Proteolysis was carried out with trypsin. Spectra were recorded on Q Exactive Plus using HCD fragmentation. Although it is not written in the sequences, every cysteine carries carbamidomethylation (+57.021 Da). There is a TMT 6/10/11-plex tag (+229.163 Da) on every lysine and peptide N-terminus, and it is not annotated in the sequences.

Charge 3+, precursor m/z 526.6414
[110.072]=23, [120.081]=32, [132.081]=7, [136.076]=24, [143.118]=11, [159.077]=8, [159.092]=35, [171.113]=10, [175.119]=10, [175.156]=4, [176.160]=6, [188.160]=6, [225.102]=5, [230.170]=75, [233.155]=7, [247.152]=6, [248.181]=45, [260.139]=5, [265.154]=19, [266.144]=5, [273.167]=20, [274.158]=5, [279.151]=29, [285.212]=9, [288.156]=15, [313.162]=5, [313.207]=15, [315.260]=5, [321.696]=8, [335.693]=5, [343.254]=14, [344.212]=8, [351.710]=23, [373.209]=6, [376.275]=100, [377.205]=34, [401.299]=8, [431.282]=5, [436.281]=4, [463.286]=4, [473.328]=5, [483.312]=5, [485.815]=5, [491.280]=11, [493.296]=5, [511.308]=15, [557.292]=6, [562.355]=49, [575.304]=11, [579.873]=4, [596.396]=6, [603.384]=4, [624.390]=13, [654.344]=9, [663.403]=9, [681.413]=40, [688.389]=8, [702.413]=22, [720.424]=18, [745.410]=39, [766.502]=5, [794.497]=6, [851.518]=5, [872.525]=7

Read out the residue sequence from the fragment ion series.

With a charge of 3+, the precursor at m/z 526.6414 amounts to 1576.902 Da as a neutral molecule.

y ladder, read from the C-terminal end, beginning with water plus a proton (19.018):
y1 376.275: +357.257 = K(+229.16)
y2 562.355: +186.080 = W
y3 663.403: +101.048 = T
y4 720.424: +57.021 = G
Difference between MH+ and the last y ion: 857.49 = an unassigned stretch

Take a proton (1.007) as the start and read the b series from the N-terminus:
b1 377.205: +376.198 = M(+15.99) with the terminal +229.16
b3 575.304: +198.099 = a gap that could be P + T
b4 688.389: +113.085 = L/I
b5 745.410: +57.021 = G

Between the cleavages of b 745.410 and y 720.424, by the precursor mass: 113.08 = L/I

Combined: M[Oxidation]<gap 198.099>LGLGTWK. These steps give only the mass of each gap. Any L could be I.

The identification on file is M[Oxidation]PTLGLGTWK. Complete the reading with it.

- PT: calculated 198.100, observed 198.099
The peptide's calculated mass is 1576.905 Da.

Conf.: 99%
Peak labels:
y1: 376.275
intact tag: 230.170
y2: 562.355
b5-CH4SO: 681.413
b5: 745.410
immonium W: 159.092
b1: 377.205
y4-H2O(2+): 351.710
y4-H2O: 702.413
y2-NH3(2+): 273.167
y4: 720.424
b3-CH4SO: 511.308
b4-CH4SO: 624.390
b3: 575.304
y3: 663.403
b4: 688.389
y6-H2O: 872.525
b3-H2O: 557.292
b6-CH4SO: 794.497
b7-CH4SO: 851.518